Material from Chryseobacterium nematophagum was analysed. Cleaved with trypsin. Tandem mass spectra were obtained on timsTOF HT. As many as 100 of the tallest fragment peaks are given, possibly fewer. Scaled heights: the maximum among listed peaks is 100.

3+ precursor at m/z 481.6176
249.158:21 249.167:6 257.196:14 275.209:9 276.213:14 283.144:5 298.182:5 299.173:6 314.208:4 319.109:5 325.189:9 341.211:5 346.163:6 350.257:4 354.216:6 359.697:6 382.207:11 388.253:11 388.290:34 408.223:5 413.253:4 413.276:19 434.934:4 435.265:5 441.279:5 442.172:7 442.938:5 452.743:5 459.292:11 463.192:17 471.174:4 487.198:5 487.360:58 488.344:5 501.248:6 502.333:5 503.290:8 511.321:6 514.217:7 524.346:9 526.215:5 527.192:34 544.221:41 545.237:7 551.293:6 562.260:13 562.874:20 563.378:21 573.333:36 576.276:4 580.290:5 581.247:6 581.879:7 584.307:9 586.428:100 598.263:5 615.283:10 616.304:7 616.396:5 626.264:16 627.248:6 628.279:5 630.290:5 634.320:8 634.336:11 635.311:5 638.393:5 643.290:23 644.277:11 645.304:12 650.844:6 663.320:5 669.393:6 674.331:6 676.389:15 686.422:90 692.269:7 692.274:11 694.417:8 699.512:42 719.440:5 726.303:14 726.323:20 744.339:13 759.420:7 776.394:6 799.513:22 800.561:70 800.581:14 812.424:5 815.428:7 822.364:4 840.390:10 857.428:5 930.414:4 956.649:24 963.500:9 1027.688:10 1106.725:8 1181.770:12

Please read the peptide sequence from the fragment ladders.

The uncharged mass of the precursor at m/z 481.6176 (3+) is 1441.831 Da.

y series read C-terminus first; origin at water plus a proton (19.018):
y2 275.209: +256.191 = a gap consistent with K + K
y3 388.290: +113.081 = L/I
y4 487.360: +99.070 = V
y5 586.428: +99.068 = V
y6 699.512: +113.084 = L/I
y7 800.561: +101.049 = T
y? 956.649: +156.088 = possibly R, or G + V
y? 1027.688: +71.039 = A
y? 1181.770: +154.082 = possibly G + P
The gap from the last y ion to the whole peptide (MH+) is 261.07, which corresponds to possibly C(+57.02) + T, or M(+15.99) + N

The b series goes from the N-terminus, and its starting value is a proton (1.007):
b? 319.109: +318.102 = an unassigned stretch
b? 487.198: +168.089 = possibly A + P
b? 544.221: +57.023 = G
b? 643.290: +99.069 = V
b? 744.339: +101.049 = T
b? 857.428: +113.089 = L/I

Across the two ladders, b 319.109 to the complement of y 1181.770: 57.03 = G
Across the two ladders, b 319.109 to the complement of y 1027.688: 97.05 = P

These singly charged ions give only part of the sequence: (261.07 Da)GPAGVTLVVL(256.191 Da). Any L could be I.

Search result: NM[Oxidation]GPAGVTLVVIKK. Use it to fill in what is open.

261.07: NM[Oxidation], 261.078 by calculation
256.191: KK, 256.190 by calculation
Whole peptide: calculated 1441.833 Da, measured 1441.831.

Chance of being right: 99%
Annotated peaks: 275.209 y2 | 388.290 y3 | 487.360 y4 | 586.428 y5 | 699.512 y6 | 350.257 y6 2+ | 800.561 y7 | 956.649 y9 | 1027.688 y10 | 562.874 y11 2+ | 1181.770 y12 | 319.109 b3 | 487.198 b5 | 544.221 b6 | 643.290 b7 | 744.339 b8 | 857.428 b9 | 257.196 y2-H2O | 1106.725 y11-H2O | 526.215 b6-H2O | 527.192 b6-NH3 | 626.264 b7-NH3 | 726.323 b8-H2O | 840.390 b9-NH3 | 314.208 internal-VTL | 325.189 internal-PAGV | 413.276 internal-VTLV | 563.378 y11 2+ iso1
Another precursor seems to contribute: YIINALQK (2+, m/z 481.79): 388.253 y3 | 459.292 y4 | 573.333 y5 | 686.422 y6